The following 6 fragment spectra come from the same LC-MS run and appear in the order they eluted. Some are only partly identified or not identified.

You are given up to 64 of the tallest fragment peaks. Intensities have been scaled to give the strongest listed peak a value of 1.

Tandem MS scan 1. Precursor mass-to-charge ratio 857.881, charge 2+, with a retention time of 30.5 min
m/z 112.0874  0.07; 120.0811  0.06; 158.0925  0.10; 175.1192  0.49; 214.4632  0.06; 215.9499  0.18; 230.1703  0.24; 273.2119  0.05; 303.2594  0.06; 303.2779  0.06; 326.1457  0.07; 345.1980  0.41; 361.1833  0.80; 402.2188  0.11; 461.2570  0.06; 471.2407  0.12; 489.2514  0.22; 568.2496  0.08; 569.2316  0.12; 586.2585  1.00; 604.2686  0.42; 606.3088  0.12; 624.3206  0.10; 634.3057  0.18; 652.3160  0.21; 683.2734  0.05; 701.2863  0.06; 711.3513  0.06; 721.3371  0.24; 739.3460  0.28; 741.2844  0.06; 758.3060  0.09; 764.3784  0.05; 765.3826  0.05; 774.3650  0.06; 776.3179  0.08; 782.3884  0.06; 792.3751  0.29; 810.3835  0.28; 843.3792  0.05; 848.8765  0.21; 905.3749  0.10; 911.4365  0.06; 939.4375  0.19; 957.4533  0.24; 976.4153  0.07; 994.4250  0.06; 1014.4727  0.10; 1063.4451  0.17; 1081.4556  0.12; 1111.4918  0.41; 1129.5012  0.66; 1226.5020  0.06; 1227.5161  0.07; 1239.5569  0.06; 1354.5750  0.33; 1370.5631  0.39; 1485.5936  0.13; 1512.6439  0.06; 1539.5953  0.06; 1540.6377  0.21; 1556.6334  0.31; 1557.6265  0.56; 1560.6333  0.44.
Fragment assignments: y1+ +R (175.1192); y3+ +GE (361.1833); y5+ +QN(-nh3) (586.2585); y6+ +D (701.2863); y7+ +G (758.3060); y8+ +F (905.3749); y9+ +A (976.4153); y10+ +S (1063.4451); y11+ +Y (1226.5020); y13+ +GS (1370.5631); b1+ +(tmt)-D (345.1980); b2+ +G (402.2188); b3+ +S (489.2514); b4+ +Y (652.3160); b5+ +S (739.3460); b6+ +A (810.3835); b7+ +F (957.4533); b8+ +G (1014.4727); b9+ +D (1129.5012); b11+ +QN(-nh3) (1354.5750); b13+ +GE (1540.6377); y1-NH3+ (158.0925); y5-H2O+ (568.2496); y5-NH3+ (569.2316); y6-H2O+ (683.2734); y7-NH3+ (741.2844); b3-H2O+ (471.2407); b4-H2O+ (634.3057); b5-H2O+ (721.3371); b6-H2O+ (792.3751); b7-H2O+ (939.4375); b9-H2O+ (1111.4918); b10-H2O+ (1239.5569); a3+ (461.2570); a4+ (624.3206); a5+ (711.3513); a6+ (782.3884); a13+ (1512.6439); precursor-H2O++ (848.8765); Imm-R-NH3 (112.0874); Imm-F (120.0811); intact tag (230.1703); y11+ isotope (1227.5161)
Top hit: (tmt)-DGSYSAFGDQN(-nh3)GER
Confidence in the match: moderate, 70%
Not ruled out: something else, very low, 30%
Precursor neutral mass: 1713.747 Da

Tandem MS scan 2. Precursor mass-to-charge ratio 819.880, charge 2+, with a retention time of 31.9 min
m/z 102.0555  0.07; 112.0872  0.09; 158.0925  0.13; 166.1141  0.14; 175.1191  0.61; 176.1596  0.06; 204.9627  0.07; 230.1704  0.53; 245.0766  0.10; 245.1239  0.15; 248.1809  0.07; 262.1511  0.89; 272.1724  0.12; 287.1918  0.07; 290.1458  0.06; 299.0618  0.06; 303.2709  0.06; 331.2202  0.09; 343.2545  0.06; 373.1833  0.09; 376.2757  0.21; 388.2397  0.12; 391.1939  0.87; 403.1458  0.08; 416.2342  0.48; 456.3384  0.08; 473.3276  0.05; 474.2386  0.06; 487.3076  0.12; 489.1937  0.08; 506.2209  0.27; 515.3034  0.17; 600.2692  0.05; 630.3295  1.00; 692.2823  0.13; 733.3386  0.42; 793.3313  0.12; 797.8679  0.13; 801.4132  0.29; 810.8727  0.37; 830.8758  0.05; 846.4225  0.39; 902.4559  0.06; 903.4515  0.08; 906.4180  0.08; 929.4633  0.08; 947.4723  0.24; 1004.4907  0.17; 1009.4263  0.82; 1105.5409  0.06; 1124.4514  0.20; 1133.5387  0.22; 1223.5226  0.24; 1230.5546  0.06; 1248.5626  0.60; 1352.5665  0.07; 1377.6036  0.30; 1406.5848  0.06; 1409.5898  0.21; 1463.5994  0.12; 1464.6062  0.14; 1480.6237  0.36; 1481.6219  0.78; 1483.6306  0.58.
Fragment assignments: y1+ +R (175.1191); y2+ +S (262.1511); y3+ +E (391.1939); y4+ +D (506.2209); y6+ +GE (692.2823); y7+ +T (793.3313); y8+ +I (906.4180); b4+ (733.3386); b5+ +I (846.4225); b6+ +T (947.4723); b7+ +G (1004.4907); b8+ +E (1133.5387); b9+ +D (1248.5626); b10+ +E (1377.6036); y1-NH3+ (158.0925); y2-NH3+ (245.1239); y3-H2O+ (373.1833); y4-NH3+ (489.1937); b6-H2O+ (929.4633); b9-H2O+ (1230.5546); a1+ (331.2202); a8+ (1105.5409); precursor-H2O++ (810.8727); internal ED (245.0766); internal TGED (403.1458); Imm-E (102.0555); Imm-R-NH3 (112.0872); intact tag (230.1704)
Top hit: (tmt)-EVDC(cam)ITGEDESR
Confidence in the match: very high, 98%
Matched intensity: 50%; Protein: Complement factor I (Cfi, Q61129); Organism: Mus musculus; Precursor neutral mass: 1637.745 Da

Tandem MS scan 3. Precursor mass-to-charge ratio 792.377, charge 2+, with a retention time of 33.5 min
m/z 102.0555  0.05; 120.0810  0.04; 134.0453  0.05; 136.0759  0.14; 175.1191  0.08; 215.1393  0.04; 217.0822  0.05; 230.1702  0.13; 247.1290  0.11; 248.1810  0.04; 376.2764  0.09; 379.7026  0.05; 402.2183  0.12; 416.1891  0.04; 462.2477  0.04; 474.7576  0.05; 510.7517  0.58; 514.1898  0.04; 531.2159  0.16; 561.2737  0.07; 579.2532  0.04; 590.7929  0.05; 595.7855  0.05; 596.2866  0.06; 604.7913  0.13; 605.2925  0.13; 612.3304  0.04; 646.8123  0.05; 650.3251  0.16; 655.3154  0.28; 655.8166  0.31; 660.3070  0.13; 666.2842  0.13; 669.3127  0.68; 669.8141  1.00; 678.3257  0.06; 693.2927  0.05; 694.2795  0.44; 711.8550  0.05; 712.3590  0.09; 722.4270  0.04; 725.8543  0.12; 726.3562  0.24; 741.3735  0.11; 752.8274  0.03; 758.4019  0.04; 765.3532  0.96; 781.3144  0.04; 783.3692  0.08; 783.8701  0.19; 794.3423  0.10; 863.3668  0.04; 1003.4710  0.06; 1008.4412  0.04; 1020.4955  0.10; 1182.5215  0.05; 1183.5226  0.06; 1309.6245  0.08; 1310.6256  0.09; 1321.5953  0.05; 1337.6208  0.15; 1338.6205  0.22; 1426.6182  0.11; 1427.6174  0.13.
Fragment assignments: y1+ +D (134.0453); y2+ +I (247.1290); y10+ (1182.5215); b2+ +(tmt)-GD (402.2183); b5+ +RAE (758.4019); b7+ +FD (1020.4955); b7++ (510.7517); b8++ +T (561.2737); b9++ +S (604.7913); b10+ +E (1337.6208); b10++ (669.3127); b11++ +I (725.8543); b4-NH3+ (612.3304); b5-NH3+ (741.3735); b7-NH3+ (1003.4710); b9-H2O++ (595.7855); b10-H2O++ (660.3070); a10+ (1309.6245); precursor-H2O++ (783.3692); Imm-E (102.0555); Imm-F (120.0810); intact tag (230.1702); b9-H2O++ isotope (596.2866); b9++ isotope (605.2925); b10++ isotope (669.8141); y10+ isotope (1183.5226); a10+ isotope (1310.6256); b10+ isotope (1338.6205)
Top hit: (tmt)-GDRAEFDTSEID
Confidence in the match: very high, 99%
Matched intensity: 50%; Protein: Mannose-binding protein C (Mbl2, P41317); Organism: Mus musculus; Precursor neutral mass: 1582.739 Da

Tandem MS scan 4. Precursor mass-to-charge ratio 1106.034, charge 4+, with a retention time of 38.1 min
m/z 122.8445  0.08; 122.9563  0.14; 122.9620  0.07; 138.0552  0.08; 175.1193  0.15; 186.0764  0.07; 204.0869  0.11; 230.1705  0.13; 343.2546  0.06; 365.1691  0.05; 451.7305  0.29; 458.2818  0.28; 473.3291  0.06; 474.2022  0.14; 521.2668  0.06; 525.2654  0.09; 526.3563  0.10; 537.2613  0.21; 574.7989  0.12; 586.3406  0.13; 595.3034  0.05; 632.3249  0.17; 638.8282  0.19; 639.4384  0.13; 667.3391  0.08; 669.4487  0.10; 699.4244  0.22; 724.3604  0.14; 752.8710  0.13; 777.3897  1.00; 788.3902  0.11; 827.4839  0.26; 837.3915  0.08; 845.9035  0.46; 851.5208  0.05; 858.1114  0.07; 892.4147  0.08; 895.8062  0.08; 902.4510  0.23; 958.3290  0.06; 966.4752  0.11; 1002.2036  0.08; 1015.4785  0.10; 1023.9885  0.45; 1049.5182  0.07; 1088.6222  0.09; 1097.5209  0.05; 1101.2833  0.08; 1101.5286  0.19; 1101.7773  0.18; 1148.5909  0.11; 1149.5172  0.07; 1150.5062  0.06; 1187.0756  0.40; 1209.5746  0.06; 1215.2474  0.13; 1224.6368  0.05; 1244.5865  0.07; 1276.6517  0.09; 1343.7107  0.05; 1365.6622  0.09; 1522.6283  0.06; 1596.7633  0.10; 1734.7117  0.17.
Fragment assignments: y1+ +R (175.1193); y6+ (777.3897); y7+ +D (892.4147); y9+ +QE (1149.5172); y12+ +EED (1522.6283); y14+ +PD (1734.7117); y18++ (1187.0756); y19++ +D (1244.5865); b6+ (902.4510); b6++ (451.7305); b7+ +F (1049.5182); b7++ (525.2654); b8+ +V (1148.5909); b8++ (574.7989); b9+ +Q (1276.6517); b9++ (638.8282); b10++ +G (667.3391); b11++ +N (724.3604); b12++ +G (752.8710); b13++ +A (788.3902); b14++ +D (845.9035); b16++ +LQ (966.4752); b17++ +D (1023.9885); b20+++ +PAK(tmt) (858.1114); b21+++ +I (895.8062); b14-NH3++ (837.3915); b17-NH3++ (1015.4785); precursor-NH3++++ (1101.2833); internal PAK(tmt) (526.3563); internal PAK(tmt)I (639.4384); internal PAK(tmt)IPD (851.5208); intact tag (230.1705); precursor-NH3++++ isotope (1101.5286); precursor-NH3++++ 2nd isotope (1101.7773)
Top hit: (tmt)-ARENSDFVQGNGADLQDPAK(tmt)IPDEEDQEDPYLNDR at M+2
Confidence in the match: very high, 99%
Matched intensity: 65%; Protein: Fibulin-1 (Fbln1, Q08879); Organism: Mus musculus; Precursor neutral mass: 4420.107 Da (M+2 peak)

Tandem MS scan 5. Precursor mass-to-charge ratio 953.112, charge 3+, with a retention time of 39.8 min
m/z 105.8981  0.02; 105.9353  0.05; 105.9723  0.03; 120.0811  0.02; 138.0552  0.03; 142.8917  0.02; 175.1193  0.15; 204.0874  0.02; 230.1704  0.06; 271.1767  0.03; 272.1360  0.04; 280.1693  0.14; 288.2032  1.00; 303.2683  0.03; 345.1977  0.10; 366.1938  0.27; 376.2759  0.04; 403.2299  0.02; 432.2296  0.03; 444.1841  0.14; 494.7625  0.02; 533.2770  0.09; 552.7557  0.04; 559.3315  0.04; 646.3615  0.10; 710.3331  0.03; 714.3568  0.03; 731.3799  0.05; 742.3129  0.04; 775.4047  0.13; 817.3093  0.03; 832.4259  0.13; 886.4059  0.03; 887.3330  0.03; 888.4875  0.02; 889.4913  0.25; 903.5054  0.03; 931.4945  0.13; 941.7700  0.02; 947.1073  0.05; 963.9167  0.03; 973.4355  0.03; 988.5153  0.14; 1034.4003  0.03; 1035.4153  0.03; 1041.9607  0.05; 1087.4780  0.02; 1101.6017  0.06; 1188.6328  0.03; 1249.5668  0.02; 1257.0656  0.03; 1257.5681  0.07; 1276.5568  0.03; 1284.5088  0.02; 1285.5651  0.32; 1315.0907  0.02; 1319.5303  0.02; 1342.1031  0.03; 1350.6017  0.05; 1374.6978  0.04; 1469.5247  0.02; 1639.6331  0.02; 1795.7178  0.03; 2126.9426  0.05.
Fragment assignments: y1+ +R (175.1193); y2+ +I (288.2032); y3+ +D (403.2299); y4+ +R (559.3315); y4++ (280.1693); y6+ +GD (731.3799); y6++ (366.1938); y10++ (552.7557); y13++ +FCE (742.3129); y18++ (963.9167); y20++ +GV (1041.9607); y24++ (1257.0656); b1+ +(tmt)-D (345.1977); b2+ +S (432.2296); b3+ +T (533.2770); b4+ +I (646.3615); b5+ +E (775.4047); b6+ +G (832.4259); b7+ +V (931.4945); b8+ +G (988.5153); b9+ +I (1101.6017); b10+ +S (1188.6328); b12+ +GE (1374.6978); b19+ (2126.9426); b23++ (1285.5651); b24++ +I (1342.1031); y2-NH3+ (271.1767); y6-NH3+ (714.3568); y8-NH3+ (886.4059); y9-NH3+ (973.4355); y10-NH3+ (1087.4780); y12-NH3+ (1319.5303); b23-H2O++ (1276.5568); a7+ (903.5054); precursor-H2O+++ (947.1073); internal DR (272.1360); internal DGDR (444.1841); Imm-F (120.0811); intact tag (230.1704); y24++ isotope (1257.5681)
Top hit: (tmt)-DSTIEGVGISGEFCENSGDGDRDIR
Confidence in the match: very high, 99%
Matched intensity: 81%; Protein: Complement component C8 alpha chain (C8a, Q8K182); Organism: Mus musculus; Precursor neutral mass: 2856.314 Da

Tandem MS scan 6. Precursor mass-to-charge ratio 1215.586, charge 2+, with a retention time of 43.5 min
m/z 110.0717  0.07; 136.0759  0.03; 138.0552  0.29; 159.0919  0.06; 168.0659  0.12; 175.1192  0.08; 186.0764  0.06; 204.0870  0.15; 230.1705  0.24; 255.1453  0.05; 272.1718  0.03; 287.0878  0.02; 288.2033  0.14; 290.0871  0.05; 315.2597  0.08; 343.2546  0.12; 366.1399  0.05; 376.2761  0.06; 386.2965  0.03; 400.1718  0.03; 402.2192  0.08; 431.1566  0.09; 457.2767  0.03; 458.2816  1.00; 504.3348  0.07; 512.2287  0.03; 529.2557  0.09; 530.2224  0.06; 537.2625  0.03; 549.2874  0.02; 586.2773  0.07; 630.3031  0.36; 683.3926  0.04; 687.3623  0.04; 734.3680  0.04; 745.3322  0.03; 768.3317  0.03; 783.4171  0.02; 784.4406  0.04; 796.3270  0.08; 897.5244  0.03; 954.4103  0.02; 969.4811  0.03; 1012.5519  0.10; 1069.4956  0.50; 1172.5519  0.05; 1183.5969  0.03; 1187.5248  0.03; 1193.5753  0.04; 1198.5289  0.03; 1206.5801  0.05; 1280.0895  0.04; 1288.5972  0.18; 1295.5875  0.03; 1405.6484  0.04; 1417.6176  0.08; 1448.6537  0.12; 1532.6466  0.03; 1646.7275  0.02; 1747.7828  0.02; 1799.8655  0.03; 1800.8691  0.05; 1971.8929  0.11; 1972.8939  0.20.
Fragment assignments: y1+ +R (175.1192); y2+ +P (272.1718); y4+ +PC(cam) (529.2557); y5+ +T (630.3031); y6+ +D (745.3322); y9+ +QQW (1187.5248); y11+ +TE (1417.6176); y12+ +D (1532.6466); y16+ (1971.8929); b1+ +(tmt)-L (343.2546); b2+ +D (458.2816); b4+ +PQ (683.3926); b5+ +T (784.4406); b6+ +L (897.5244); b7+ +D (1012.5519); b13+ (1799.8655); y2-NH3+ (255.1453); y4-NH3+ (512.2287); a1+ (315.2597); precursor-NH3++ (1206.5801); Imm-W (159.0919); intact tag (230.1705); b13+ isotope (1800.8691); y16+ isotope (1972.8939)
Top hit: (tmt)-LDPQTLDTEQQWDTPC(cam)PR at M+1
Confidence in the match: high, 90%
Matched intensity: 50%; Protein: Olfactomedin-like protein 3 (Olfml3, Q8BK62); Organism: Mus musculus; Precursor neutral mass: 2429.157 Da (M+1 peak)

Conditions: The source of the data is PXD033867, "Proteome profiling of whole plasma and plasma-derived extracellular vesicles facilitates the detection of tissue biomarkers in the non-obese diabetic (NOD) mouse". Organism: Mus musculus. Plasma from pre-diabetic NOD mice (a type 1 diabetes model) was profiled as whole depleted plasma and as plasma-derived extracellular vesicle fractions. The aim was to test whether parallel analysis increases proteome depth and helps find tissue-enriched proteins. Sample conditions: strain: NOD; fraction: HiRIEF fraction 02. Digestion was done with trypsin. How were the spectra acquired? On Q Exactive HF, using HCD.